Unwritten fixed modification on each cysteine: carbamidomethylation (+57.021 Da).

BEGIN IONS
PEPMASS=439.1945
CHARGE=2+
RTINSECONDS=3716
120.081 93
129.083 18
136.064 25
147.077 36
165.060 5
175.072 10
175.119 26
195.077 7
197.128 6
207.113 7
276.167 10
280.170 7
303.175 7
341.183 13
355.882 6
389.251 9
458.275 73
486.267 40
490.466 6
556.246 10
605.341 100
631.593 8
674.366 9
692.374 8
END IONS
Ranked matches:
- SSFS(ph)ITR [very strong, 99%]
Modified residues: phosphorylation on S4
Calculated mass: 876.3742 Da
Error: +0.2 ppm
Bonds covered: 5 of 6
Measured neutral mass: 876.374 Da
Residues whose order the peaks leave open: none
Assigned peaks: y5-H3PO4 605.341, Imm-F 120.081, y4-H3PO4 458.275, a2 147.077, y1 175.119, y2 276.167, y4 556.246, b2 175.072, y3 389.251, y6-H3PO4 692.374, y5-H3PO4 2+ 303.175

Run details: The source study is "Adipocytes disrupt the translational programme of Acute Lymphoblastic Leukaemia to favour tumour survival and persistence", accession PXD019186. The origin of the sample is Homo sapiens. Sample conditions: strain: Nalm-6; material: leukaemia cells isolated from co-culture; health: acute lymphoblastic leukaemia; medium: RPMI 1640 with 10% FBS; extract: phosphopeptides (TiO2 enrichment). The peptides come from proteins digested with trypsin. Measurements were performed with Q Exactive as the instrument.